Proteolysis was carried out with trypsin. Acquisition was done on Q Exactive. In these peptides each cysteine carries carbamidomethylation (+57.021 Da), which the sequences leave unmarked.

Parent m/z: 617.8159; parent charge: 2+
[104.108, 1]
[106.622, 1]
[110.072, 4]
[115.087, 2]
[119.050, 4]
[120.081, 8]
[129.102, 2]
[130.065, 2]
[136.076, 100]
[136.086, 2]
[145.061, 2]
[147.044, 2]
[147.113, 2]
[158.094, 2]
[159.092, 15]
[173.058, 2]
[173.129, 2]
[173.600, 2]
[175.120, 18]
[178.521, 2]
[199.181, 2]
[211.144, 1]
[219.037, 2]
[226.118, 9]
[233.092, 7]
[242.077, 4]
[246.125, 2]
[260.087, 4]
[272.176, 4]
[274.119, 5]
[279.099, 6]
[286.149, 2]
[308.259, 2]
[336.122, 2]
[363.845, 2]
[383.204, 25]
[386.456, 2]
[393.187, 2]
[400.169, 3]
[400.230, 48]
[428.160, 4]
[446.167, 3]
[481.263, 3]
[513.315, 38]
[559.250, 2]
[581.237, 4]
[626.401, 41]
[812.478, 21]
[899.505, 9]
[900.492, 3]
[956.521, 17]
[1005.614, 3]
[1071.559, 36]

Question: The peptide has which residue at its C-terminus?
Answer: Arginine, symbol R.

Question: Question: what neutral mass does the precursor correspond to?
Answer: The neutral mass is 1233.617 Da, from (m/z − 1.00728) × 2.

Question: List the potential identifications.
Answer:
* YN[+0.9840]GSWILPQR, probability 0.99

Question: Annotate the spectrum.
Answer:
- 175.120: y1 +R
- 400.230: y3 +PQ
- 513.315: y4 +L
- 626.401: y5 +I
- 812.478: y6 +W
- 899.505: y7 +S
- 956.521: y8 +G
- 1071.559: y9 +N[+0.9840]
- 279.099: b2 +YN[+0.9840]
- 336.122: b3 +G
- 158.094: y1-NH3
- 286.149: y2-NH3
- 383.204: y3-NH3
- 145.061: GS internal
- 173.058: N[+0.9840]G internal
- 211.144: LP internal
- 226.118: PQ internal
- 242.077: N[+0.9840]GS-H2O internal
- 246.125: SW-CO internal
- 260.087: N[+0.9840]GS internal
- 274.119: SW internal
- 446.167: N[+0.9840]GSW internal
- 136.076: imm(Y)
- 159.092: imm(W)

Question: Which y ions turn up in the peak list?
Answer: y1, y3, y4, y5, y6, y7, y8 and y9.